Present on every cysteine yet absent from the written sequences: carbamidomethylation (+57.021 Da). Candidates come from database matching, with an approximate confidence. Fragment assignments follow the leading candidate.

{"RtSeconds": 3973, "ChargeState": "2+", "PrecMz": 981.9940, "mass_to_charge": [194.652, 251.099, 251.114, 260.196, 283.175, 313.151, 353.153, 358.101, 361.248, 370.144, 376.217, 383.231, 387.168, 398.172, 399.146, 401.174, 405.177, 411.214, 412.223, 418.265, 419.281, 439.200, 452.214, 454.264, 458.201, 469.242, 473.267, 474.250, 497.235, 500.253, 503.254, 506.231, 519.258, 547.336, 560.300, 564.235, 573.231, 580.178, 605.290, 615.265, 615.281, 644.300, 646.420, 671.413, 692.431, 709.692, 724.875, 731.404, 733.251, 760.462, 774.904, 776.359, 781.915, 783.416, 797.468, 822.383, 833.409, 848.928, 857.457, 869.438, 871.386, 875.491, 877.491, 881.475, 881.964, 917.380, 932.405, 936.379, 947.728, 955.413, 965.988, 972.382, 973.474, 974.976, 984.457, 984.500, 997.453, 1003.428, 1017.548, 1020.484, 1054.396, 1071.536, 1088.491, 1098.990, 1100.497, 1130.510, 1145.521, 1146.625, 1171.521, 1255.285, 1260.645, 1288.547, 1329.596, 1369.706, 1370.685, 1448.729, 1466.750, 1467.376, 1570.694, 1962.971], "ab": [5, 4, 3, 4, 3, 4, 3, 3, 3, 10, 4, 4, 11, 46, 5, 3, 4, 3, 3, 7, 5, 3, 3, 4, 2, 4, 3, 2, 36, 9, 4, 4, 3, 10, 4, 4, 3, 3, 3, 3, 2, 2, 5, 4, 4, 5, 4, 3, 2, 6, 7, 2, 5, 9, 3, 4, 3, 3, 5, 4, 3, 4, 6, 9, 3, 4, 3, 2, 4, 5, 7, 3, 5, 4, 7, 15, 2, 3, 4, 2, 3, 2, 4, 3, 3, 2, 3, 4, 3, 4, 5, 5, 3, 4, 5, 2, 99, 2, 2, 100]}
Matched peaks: b2 251.099, int PNT 313.151, y3 361.248, b3 398.172, int VPNT 412.223, y4 418.265, a4 469.242, b4 497.235, y7-H2O 671.413, y14-H2O^2+ 724.875, y15-NH3^2+ 774.904, y15^2+ 783.416, y9 877.491, b8-NH3 955.413, precursor-NH3^2+ 973.474, y13 1369.706, y14-H2O 1448.729, y14 1466.750, precursor 1962.971
Best match: SYFVPNTYNSTASIGLTK
How sure: high, 90%
Alternative assignments: none close
Modified residues: none; Molecular formula: C89H135N21O29; Precursor mass error: -0.0 ppm; Intensity explained: 51%; Bond coverage: 7 of 17; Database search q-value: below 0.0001; Organism: Flavobacterium johnsoniae; Precursor neutral mass: 1961.973 Da; Order not fixed by the main ion series: S1-Y2, N6-N9, S10-I14, L16-K18

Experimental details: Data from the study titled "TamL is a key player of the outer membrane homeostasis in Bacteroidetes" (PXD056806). In terms of species, the sample is from Flavobacterium johnsoniae. Digestion protease: trypsin. Mass spectrometer used: timsTOF Pro.